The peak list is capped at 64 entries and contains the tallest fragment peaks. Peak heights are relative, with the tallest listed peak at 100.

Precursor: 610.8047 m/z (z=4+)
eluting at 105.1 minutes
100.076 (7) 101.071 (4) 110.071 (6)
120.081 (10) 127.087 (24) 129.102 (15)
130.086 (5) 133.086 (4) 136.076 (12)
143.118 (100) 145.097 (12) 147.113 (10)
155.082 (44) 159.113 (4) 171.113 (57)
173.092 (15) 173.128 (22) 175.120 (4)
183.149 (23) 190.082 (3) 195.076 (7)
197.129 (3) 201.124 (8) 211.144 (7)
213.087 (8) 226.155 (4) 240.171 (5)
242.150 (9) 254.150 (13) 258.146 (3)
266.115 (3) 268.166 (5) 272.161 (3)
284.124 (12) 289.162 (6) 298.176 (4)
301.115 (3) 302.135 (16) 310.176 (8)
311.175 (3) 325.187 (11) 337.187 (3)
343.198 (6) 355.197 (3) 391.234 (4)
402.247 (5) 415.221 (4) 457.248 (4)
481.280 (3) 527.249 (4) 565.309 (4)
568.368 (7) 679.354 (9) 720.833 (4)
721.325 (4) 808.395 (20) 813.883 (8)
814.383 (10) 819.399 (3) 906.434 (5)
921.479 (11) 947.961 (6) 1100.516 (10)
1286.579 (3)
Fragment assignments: no assignments
Top candidate: none found

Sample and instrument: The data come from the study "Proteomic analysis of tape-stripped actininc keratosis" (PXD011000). Derived from Homo sapiens. Experimental condition: material: skin stratum corneum (tape strip); clinical group: actinic keratosis lesion. The sample was digested using trypsin. The instrument in this experiment was Q Exactive; ions were fragmented by HCD.